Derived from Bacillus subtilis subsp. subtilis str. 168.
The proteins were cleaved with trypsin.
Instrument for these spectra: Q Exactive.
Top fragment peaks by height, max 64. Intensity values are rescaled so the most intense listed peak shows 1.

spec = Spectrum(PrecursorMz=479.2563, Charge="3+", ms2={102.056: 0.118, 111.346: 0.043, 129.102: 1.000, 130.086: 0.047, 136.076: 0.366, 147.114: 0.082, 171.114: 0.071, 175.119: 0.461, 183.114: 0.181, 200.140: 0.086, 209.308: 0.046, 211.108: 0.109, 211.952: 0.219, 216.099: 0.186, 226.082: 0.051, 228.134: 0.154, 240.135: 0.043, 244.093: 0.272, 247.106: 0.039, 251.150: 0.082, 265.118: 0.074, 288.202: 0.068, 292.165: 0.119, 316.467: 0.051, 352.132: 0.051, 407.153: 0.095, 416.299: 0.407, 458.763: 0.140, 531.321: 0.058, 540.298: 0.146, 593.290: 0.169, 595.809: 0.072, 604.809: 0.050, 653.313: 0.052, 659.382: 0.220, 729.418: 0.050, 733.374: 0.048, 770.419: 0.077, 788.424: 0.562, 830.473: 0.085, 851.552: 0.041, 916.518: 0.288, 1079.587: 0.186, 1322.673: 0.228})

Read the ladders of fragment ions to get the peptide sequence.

A precursor at m/z 479.2563 with charge 3+ means a neutral mass of 1434.747 Da.

Take water plus a proton (19.018) as the start and read the y series from the C-terminus:
y1 175.119: +156.101 = R
y2 288.202: +113.083 = L/I
y3 416.299: +128.097 = K
y4 531.321: +115.022 = D
y5 659.382: +128.061 = Q
y6 788.424: +129.042 = E
y7 916.518: +128.094 = K
y8 1079.587: +163.069 = Y
y10 1322.673: +243.086 = perhaps D + Q, or E + N, or G + W (order unknown)
Remainder from the last y ion to MH+: 113.08 = L/I

Sequence with mass gaps: L[243.086 Da]YKEQDKLR. Mass does not tell L from I, so L stands for either.

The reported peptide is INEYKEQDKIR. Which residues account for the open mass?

243.086 = NE (calculated 243.086)
The whole peptide comes to 1434.747 Da, against 1434.747 measured.

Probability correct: 0.99
Peaks accounted for:
102.06	immonium E
136.08	immonium Y
175.12	y(1)
200.14	a(2)
211.11	b(2)-NH3
216.10	internal NE-CO
226.08	internal NE-H2O
228.13	b(2)
244.09	internal NE
288.20	y(2)
292.17	internal YK
407.15	internal NEY
416.30	y(3)
458.76	y(7)++
531.32	y(4)
540.30	y(8)++
595.81	y(9)-H2O++
604.81	y(9)++
653.31	y(10)-NH3++
659.38	y(5)
770.42	y(6)-H2O
788.42	y(6)
916.52	y(7)
1079.59	y(8)
1322.67	y(10)